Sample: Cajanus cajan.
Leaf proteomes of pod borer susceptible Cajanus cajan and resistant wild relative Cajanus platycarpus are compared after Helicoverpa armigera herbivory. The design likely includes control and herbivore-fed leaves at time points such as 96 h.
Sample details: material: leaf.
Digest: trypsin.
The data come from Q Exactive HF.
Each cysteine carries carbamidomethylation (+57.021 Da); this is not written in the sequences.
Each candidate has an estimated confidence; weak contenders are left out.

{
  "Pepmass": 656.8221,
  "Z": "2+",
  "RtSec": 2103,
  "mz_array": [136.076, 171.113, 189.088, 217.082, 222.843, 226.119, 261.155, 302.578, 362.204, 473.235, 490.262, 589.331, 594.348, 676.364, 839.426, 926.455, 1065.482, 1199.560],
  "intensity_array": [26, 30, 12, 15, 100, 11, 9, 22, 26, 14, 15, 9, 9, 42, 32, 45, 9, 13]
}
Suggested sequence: LGSESYSVQTNK (confidence 99%)
Elemental formula: C55H89N15O22 | Calculated mass: 1311.6307 Da | Intensity explained: 66% | Backbone bonds with an ion: 9 of 11 | Protein: EKC/KEOPS complex subunit GON7 (KK1_014901, A0A151SXE9) | Protein positions: 18-29 | Organism: Cajanus cajan | Neutral mass: 1311.630 Da | Residues the ladder does not order: S3-E4, N11-K12
Annotated peaks: 261.155 [y(2)], 362.204 [y(3)], 490.262 [y(4)], 589.331 [y(5)], 676.364 [y(6)], 839.426 [y(7)], 926.455 [y(8)], 1199.560 [y(11)], 171.113 [b(2)], 473.235 [y(4)-NH3], 189.088 [SE-CO internal], 217.082 [SE internal], 136.076 [imm. Y]